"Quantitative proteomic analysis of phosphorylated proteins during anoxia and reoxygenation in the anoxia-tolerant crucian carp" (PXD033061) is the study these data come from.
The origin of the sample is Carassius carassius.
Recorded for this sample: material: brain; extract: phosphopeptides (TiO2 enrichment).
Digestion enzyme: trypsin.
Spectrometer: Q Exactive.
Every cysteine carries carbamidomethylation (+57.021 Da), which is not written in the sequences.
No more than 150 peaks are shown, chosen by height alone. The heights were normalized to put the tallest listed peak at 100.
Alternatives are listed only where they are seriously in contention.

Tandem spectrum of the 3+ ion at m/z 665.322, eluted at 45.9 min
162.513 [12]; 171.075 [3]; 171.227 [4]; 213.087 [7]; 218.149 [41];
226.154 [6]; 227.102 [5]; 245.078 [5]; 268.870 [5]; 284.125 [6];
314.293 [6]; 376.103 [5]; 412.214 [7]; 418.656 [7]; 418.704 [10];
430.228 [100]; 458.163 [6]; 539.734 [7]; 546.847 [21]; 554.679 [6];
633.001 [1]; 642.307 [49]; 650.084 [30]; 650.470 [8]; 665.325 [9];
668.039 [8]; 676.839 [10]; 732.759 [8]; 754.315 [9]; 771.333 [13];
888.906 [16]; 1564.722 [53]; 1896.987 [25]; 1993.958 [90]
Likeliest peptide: KPEDWDKPENIPDPDAK [fairly confident]
Modifications: none
Explained intensity: 52%
Backbone bonds with an ion: 5 of 16
Observed mass: 1992.944 Da
Order taken from the database: K1-P2, E3-D6, K7-I11, P12-D13, P14-D15, A16-K17
Ions assigned: 213.09 int. PD | 218.15 y2 | 226.15 b2 | 227.10 b4-17^2+ | 245.08 int. ED | 284.13 int. PDA | 412.21 y4-18 | 430.23 y4 | 642.31 y6 | 771.33 b6 | 888.91 b15^2+ | 1564.72 b13